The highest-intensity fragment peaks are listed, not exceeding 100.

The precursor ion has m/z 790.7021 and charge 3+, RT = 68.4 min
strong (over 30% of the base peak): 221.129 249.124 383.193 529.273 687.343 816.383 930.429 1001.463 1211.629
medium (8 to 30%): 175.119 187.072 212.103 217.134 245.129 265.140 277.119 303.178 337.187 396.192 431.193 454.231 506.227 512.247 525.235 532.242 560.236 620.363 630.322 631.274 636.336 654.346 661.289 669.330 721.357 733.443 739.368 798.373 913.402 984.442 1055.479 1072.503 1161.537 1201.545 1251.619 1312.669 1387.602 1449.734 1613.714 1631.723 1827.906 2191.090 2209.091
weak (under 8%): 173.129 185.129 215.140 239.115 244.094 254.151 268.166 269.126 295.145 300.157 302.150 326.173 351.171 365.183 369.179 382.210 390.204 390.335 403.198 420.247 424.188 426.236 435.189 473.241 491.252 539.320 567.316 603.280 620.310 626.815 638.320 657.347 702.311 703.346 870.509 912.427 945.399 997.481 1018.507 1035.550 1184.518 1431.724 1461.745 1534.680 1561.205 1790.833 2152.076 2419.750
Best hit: TFFELTPFGEEAANEGTPEQR (confidence 99%)
PTMs: none | Calculated mass: 2369.0812 Da | Explained intensity: 62% | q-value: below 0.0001
Interpreted peaks: 175.119 y(1)+ | 303.178 y(2)+ | 529.273 y(4)+ | 265.140 y(4)++ | 630.322 y(5)+ | 687.343 y(6)+ | 816.383 y(7)+ | 930.429 y(8)+ | 1001.463 y(9)+ | 1072.503 y(10)+ | 1201.545 y(11)+ | 1387.602 y(13)+ | 1534.680 y(14)+ | 1631.723 y(15)+ | 249.124 b(2)+ | 396.192 b(3)+ | 525.235 b(4)+ | 638.320 b(5)+ | 739.368 b(6)+ | 512.247 y(4)-NH3+ | 669.330 y(6)-H2O+ | 798.373 y(7)-H2O+ | 913.402 y(8)-NH3+ | 984.442 y(9)-NH3+ | 1055.479 y(10)-NH3+ | 1184.518 y(11)-NH3+ | 1613.714 y(15)-H2O+ | 620.310 b(5)-H2O+ | 721.357 b(6)-H2O+ | 221.129 a(2)+ | 187.072 internal GE | 215.140 internal LT | 217.134 internal PF-CO | 244.094 internal NE | 245.129 internal PF | 277.119 internal FE | 295.145 internal FF | 302.150 internal PFG | 390.204 internal FEL | 403.198 internal TPFG | 424.188 internal FFE | 431.193 internal PFGE | 491.252 internal FELT | 560.236 internal PFGEE | 631.274 internal PFGEEA
Another precursor seems to contribute: AIPGLDALSIGPNLYDVHTPDEHLSISSVK, 4+, precursor 790.42. Ions: 185.129 b(2)+ | 420.247 y(4)+ | 567.316 b(6)+ | 620.363 y(6)+ | 733.443 y(7)+ | 870.509 y(8)+ | 1211.629 y(11)+ | 1312.669 y(12)+ | 1449.734 y(13)+

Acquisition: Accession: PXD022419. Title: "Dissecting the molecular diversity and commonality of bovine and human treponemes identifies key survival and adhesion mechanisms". The sample: organism: Treponema phagedenis; material: cell pellet. Cleaved with trypsin. Tandem mass spectra were obtained on Q Exactive.